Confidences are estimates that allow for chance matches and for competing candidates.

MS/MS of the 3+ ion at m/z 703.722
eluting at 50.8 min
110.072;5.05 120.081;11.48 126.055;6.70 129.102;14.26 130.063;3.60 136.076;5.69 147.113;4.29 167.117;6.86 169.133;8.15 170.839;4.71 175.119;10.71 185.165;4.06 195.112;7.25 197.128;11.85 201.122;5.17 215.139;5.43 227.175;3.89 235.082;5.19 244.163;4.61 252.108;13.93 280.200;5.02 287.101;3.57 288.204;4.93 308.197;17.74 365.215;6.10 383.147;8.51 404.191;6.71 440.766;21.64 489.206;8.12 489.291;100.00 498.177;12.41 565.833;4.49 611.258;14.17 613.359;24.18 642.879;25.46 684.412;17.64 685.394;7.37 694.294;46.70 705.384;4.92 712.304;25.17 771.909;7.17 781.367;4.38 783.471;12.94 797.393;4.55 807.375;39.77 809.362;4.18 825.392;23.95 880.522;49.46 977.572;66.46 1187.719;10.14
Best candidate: NHMDITIPPLPPVAPEVLR - near certain, 99%
Molecular formula: C96H157N25O26S
Theoretical neutral mass: 2108.1452 Da
Intensity explained: 84%
Backbone bonds with an ion: 14 of 18
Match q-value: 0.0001
Protein match: Constitutive coactivator of PPAR-gamma-like protein 2 (FAM120C, Q9NX05)
Residues the ladder does not order: N1-H2, P9-L10, P15-V17
Peak annotations:
110.072;5.05[immonium H] 120.081;11.48[?] 126.055;6.70[?] 129.102;14.26[?] 130.063;3.60[?] 136.076;5.69[?] 147.113;4.29[?] 167.117;6.86[int PP-CO] 169.133;8.15[int PV-CO] 170.839;4.71[?] 175.119;10.71[y1+] 185.165;4.06[?] 195.112;7.25[int PP] 197.128;11.85[int PV] 201.122;5.17[?] 215.139;5.43[int IT] 227.175;3.89[?] 235.082;5.19[b2-NH3+] 244.163;4.61[?] 252.108;13.93[b2+] 280.200;5.02[?] 287.101;3.57[?] 288.204;4.93[y2+] 308.197;17.74[int IPP] 365.215;6.10[int PPVA] 383.147;8.51[b3+] 404.191;6.71[b7-H2O++] 440.766;21.64[y8++] 489.206;8.12[?] 489.291;100.00[y9++] 498.177;12.41[b4+] 565.833;4.49[?] 611.258;14.17[b5+] 613.359;24.18[y5+] 642.879;25.46[y12++] 684.412;17.64[y6+] 685.394;7.37[?] 694.294;46.70[b6-H2O+] 705.384;4.92[?] 712.304;25.17[b6+] 771.909;7.17[?] 781.367;4.38[?] 783.471;12.94[y7+] 797.393;4.55[a7+] 807.375;39.77[b7-H2O+] 809.362;4.18[?] 825.392;23.95[b7+] 880.522;49.46[y8+] 977.572;66.46[y9+] 1187.719;10.14[y11+]

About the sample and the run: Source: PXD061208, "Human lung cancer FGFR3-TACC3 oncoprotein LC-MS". The sample was sourced from Homo sapiens. The sample: strain: A549; material: cell lysate immunoprecipitate; genotype: FGFR3 overexpression; extract: anti-FLAG immunoprecipitation. Protein digestion was performed with trypsin. Acquisition details: instrument Orbitrap Exploris 480, fragmentation HCD.